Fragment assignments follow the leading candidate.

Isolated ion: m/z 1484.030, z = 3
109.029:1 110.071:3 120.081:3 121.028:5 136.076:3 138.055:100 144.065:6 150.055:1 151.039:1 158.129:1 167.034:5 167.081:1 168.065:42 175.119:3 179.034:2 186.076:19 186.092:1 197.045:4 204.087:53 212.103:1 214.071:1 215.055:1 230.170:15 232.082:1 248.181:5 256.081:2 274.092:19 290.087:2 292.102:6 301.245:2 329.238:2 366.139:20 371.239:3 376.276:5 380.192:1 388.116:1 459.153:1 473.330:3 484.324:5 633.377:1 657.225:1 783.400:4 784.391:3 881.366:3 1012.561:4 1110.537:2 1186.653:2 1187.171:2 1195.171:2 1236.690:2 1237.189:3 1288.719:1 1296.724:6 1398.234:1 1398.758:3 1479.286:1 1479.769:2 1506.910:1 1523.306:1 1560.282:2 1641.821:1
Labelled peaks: 175.119 y(1) +R; 371.239 y(3) +PV; 484.324 y(4) +I; 1288.719 y(11); 329.238 b(1) +(tmt)-V; 301.245 a(1); 138.055 ox HexNAc fragment; 144.065 ox HexNAc fragment; 168.065 ox HexNAc-2H2O; 186.076 ox HexNAc-H2O; 204.087 ox HexNAc; 366.139 ox HexHexNAc; 1195.171 Y0++; 1296.724 Y1++; 1479.286 Y3++; 120.081 imm(F); 230.170 tag ion
Best match: (tmt)-VTNETLTLTFTVLQDIPVR, glycosylated (about 2061 Da of glycan, composition uncertain), probability 90%
Measured neutral mass: 4449.068 Da

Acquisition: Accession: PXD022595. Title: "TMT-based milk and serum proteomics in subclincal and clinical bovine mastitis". The sample under study is from Bos taurus. BCA protein assay; 35 µg protein reduced (DTT), alkylated (IAA), acetone-precipitated, trypsin-digested; TMT sixplex labelling with pooled internal standard; DDA LC-MS/MS on Q Exactive. Sample details: material: serum. Digestion enzyme: trypsin. The instrument used was Q Exactive.